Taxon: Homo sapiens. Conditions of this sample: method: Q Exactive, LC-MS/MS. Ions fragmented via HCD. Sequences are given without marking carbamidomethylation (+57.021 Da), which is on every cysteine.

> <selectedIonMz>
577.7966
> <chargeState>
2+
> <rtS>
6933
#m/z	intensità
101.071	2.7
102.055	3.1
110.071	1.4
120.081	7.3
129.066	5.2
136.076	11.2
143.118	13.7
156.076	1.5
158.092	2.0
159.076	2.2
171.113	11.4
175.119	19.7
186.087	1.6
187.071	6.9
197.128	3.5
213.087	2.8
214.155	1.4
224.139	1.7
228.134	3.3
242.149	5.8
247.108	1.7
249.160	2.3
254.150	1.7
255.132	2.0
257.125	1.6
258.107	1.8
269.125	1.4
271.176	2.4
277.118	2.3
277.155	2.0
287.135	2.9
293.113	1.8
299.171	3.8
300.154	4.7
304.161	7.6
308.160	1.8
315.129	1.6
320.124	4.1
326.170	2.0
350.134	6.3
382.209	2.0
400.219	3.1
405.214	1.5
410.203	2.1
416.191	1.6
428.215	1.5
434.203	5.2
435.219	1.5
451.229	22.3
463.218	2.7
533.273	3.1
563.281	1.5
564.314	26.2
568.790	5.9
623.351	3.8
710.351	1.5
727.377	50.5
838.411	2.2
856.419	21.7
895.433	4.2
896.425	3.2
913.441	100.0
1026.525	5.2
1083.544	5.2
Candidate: AGLGEYLFER (confidence 0.99)
Formula: C53H79N13O16 | Mass error: +1.6 ppm | Intensity explained: 90% | Cleavages seen: 9 of 9 | Source protein: Ferritin light chain (FTL, P02792) | Location: 160-169 | Protein's organism: Homo sapiens | Measured neutral mass: 1153.579 Da | Stretches of unproven order: none
Peak assignments: 175.119 = y(1) | 304.161 = y(2) | 451.229 = y(3) | 564.314 = y(4) | 727.377 = y(5) | 856.419 = y(6) | 913.441 = y(7) | 1026.525 = y(8) | 1083.544 = y(9) | 129.066 = b(2) | 242.149 = b(3) | 299.171 = b(4) | 428.215 = b(5) | 158.092 = y(1)-NH3 | 287.135 = y(2)-NH3 | 434.203 = y(3)-NH3 | 710.351 = y(5)-NH3 | 838.411 = y(6)-H2O | 895.433 = y(7)-H2O | 533.273 = y(9)-H2O++ | 224.139 = b(3)-H2O | 410.203 = b(5)-H2O | 101.071 = a(2) | 214.155 = a(3) | 271.176 = a(4) | 400.219 = a(5) | 568.790 = parent-H2O++ | 143.118 = internal GL-CO | 159.076 = internal GE-CO | 171.113 = internal GL | 187.071 = internal GE | 228.134 = internal GLG | 249.160 = internal YL-CO | 277.118 = internal FE | 277.155 = internal YL | 293.113 = internal EY | 300.154 = internal LGE | 350.134 = internal GEY | 463.218 = internal LGEY | 102.055 = Imm-E | 120.081 = Imm-F | 136.076 = Imm-Y